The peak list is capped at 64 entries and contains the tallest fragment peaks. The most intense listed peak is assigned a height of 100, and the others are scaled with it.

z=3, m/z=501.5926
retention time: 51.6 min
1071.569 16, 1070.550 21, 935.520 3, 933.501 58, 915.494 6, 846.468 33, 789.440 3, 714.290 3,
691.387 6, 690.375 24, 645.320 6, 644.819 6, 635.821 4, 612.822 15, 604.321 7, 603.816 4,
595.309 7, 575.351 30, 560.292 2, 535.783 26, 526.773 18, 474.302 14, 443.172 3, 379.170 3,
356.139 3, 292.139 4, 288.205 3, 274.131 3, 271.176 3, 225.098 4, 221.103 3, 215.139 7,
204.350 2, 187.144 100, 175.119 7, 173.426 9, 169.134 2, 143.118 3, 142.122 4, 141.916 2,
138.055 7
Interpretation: TIAM[Oxidation]HSGVDTSVLR (confidence 0.99)
Mods: oxidation on M4 | Precursor mass error: +0.1 ppm | Share of listed intensity explained: 82% | Bonds covered: 10 of 13 | Protein match: Sestrin-2 (SESN2, P58004) | Location: 377-390 | Neutral mass: 1501.756 Da | Specificity: one end was not made by the enzyme | Order not fixed by the main ion series: T1-I2, A3-M4, S11-V12
Peak identities: y(1) (175.119), y(2) (288.205), y(4) (474.302), y(5) (575.351), y(6) (690.375), y(7) (789.440), y(8) (846.468), y(9) (933.501), y(10) (1070.550), y(10)²⁺ (535.783), y(12)²⁺ (644.819), b(2) (215.139), y(2)-NH3 (271.176), y(9)-H2O (915.494), y(10)-H2O²⁺ (526.773), y(12)-CH4SO²⁺ (612.822), y(12)-H2O²⁺ (635.821), a(2) (187.144), int HS (225.098), int AM[Oxidation]H (356.139), int AM[Oxidation]HS (443.172), y(12)²⁺ M+1 (645.320)

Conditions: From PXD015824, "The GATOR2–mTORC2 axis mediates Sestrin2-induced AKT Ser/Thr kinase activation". The specimen is from Homo sapiens. Sample conditions: strain: HepG2; material: cell lysate; extract: anti-Flag pull-down; time: 24 h after adenovirus. Proteolysis was carried out with trypsin. Instrument = Orbitrap Fusion; fragmentation = HCD.